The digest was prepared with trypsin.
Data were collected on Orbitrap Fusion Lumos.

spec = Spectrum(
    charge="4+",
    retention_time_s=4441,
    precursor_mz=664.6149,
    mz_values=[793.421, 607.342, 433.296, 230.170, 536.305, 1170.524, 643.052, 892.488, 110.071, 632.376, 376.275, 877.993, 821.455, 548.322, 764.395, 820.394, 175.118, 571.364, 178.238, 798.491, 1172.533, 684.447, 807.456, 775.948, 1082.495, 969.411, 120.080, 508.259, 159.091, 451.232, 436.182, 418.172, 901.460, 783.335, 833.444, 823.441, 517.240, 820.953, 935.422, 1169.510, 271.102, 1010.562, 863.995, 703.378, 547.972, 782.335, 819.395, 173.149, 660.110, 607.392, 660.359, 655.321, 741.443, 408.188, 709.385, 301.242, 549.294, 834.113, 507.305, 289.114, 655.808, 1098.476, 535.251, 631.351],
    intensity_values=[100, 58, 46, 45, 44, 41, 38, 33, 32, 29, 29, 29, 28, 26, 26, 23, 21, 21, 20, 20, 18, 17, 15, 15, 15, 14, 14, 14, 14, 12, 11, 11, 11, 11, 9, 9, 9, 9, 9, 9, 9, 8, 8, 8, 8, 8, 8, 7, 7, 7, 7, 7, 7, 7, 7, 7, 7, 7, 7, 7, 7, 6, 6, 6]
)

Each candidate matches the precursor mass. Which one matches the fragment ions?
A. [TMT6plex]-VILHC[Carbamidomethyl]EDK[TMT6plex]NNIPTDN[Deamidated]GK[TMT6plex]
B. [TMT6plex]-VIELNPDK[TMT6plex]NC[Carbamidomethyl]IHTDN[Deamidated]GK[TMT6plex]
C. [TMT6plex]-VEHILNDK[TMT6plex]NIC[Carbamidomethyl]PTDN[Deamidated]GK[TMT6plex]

(B)

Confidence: 0.99
What each peak is:
mz,ion
376.275,y1
433.296,y2
548.322,y3
764.395,y5
901.460,y6
451.232,y6++
823.441,y10++
549.294,y10+++
571.364,b3
684.447,b4
798.491,b5
1010.562,b7
741.443,b9++
821.455,b10++
877.993,b11++
631.351,b12+++
703.378,b14+++
301.242,a1
660.110,precursor-H2O++++
660.359,precursor-NH3++++
110.071,imm H
230.170,whole tag